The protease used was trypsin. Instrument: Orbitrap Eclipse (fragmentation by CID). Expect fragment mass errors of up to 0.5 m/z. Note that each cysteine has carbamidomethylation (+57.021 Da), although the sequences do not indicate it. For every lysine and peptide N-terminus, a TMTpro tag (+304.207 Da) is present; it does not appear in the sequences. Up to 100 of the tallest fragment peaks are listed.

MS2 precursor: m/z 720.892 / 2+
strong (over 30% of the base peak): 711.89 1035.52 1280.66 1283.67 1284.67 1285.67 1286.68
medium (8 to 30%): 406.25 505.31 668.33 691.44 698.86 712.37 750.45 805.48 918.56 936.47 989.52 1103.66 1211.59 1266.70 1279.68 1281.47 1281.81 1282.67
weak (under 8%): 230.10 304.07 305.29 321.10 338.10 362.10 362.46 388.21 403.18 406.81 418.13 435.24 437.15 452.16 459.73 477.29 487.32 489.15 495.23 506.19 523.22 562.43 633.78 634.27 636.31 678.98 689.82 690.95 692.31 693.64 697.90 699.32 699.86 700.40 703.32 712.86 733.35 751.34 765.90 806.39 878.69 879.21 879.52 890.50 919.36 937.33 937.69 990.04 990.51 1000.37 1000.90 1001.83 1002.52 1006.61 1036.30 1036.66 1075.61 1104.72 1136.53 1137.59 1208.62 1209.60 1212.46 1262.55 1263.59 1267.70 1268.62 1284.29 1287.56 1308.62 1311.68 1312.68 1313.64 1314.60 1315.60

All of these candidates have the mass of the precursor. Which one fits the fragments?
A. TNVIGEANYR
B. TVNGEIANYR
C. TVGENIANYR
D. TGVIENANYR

C, i.e. TVGENIANYR.

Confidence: 99%
Fragment assignments:
- 1035.52: y9
- 711.89: parent-18^2
- 936.47: y8
- 406.25: b1
- 750.45: y6
- 918.56: b6
- 691.44: b4
- 805.48: b5
- 1103.66: b8
- 989.52: b7
- 505.31: b2 or y4-18
- 1266.70: b9
- 523.22: y4
- 1267.70: b9 iso1
- 435.24: y3-17
- 452.16: y3
- 321.10: y2-17
- 487.32: b2-18
- 636.31: y5
- 937.33: y8 iso1
- 338.10: y2
- 562.43: b3
- 692.31: b4 iso1
- 751.34: y6 iso1
- 806.39: b5 iso1
- 733.35: y6-17
- 1104.72: b8 iso1